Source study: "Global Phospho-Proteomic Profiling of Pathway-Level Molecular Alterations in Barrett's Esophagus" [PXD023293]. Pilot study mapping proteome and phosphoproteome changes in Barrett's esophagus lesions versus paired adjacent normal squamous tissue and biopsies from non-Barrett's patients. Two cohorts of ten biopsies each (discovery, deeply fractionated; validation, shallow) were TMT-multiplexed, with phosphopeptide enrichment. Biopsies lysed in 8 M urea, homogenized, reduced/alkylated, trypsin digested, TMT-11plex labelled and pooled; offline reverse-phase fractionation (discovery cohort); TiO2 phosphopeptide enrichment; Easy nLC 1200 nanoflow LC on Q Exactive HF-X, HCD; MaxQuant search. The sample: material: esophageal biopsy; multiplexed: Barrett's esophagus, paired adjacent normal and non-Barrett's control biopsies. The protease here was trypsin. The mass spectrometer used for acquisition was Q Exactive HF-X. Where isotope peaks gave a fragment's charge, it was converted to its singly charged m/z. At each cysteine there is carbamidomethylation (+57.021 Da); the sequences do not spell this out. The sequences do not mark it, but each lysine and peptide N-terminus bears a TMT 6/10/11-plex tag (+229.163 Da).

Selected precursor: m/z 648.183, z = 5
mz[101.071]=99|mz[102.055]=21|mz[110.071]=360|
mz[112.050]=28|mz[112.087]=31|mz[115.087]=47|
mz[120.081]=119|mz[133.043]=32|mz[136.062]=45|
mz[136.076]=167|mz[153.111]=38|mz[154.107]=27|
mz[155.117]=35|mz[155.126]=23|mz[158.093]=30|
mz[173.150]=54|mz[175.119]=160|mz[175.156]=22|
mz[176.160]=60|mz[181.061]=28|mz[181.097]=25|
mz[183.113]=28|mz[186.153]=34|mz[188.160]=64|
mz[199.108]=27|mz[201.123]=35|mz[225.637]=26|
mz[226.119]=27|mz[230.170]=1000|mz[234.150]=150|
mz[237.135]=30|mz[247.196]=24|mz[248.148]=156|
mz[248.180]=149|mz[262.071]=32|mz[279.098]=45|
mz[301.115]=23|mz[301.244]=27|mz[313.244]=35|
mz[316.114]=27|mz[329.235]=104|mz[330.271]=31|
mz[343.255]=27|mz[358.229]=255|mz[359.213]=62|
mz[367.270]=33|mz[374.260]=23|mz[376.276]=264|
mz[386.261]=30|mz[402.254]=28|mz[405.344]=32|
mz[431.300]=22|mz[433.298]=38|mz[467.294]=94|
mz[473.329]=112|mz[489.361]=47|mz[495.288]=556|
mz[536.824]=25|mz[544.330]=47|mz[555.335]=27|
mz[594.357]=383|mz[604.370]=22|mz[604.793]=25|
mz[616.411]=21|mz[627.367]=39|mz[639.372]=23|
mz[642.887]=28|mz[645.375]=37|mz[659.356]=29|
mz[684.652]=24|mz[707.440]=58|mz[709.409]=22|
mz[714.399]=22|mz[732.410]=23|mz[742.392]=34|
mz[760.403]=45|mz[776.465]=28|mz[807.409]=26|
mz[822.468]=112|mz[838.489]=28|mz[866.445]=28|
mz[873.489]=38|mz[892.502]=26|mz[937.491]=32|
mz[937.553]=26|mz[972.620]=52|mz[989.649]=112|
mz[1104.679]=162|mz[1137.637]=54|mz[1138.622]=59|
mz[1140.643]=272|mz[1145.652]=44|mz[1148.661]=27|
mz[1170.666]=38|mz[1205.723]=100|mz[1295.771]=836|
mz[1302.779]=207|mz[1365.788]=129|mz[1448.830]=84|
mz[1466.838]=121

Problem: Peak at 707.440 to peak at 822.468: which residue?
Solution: The difference is 115.028, which corresponds to aspartate (D), residue mass 115.027.

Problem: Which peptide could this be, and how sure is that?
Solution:
- QHVIDGEKTIIQNPTDQQKK (0.99)

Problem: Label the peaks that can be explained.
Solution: 376.28 = y1, 367.27 = y2++, 431.30 = y3++, 989.65 = y4, 1104.68 = y5, 1205.72 = y6, 1302.78 = y7, 358.23 = b1, 495.29 = b2, 248.15 = b2++, 594.36 = b3, 707.44 = b4, 822.47 = b5, 1365.79 = b8, 1466.84 = b9, 972.62 = y4-NH3, 544.33 = y5-NH3++, 642.89 = y7-H2O++, 1448.83 = b9-H2O, 838.49 = b11-NH3++, 467.29 = a2, 645.38 = int GEKT, 659.36 = int DGEK, 101.07 = Imm-Q, 102.06 = Imm-E, 110.07 = Imm-H, 230.17 = whole tag

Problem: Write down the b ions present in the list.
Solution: b1, b2, b3, b4, b5, b8 and b9.

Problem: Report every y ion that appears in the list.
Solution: y1, y2, y3, y4, y5, y6 and y7.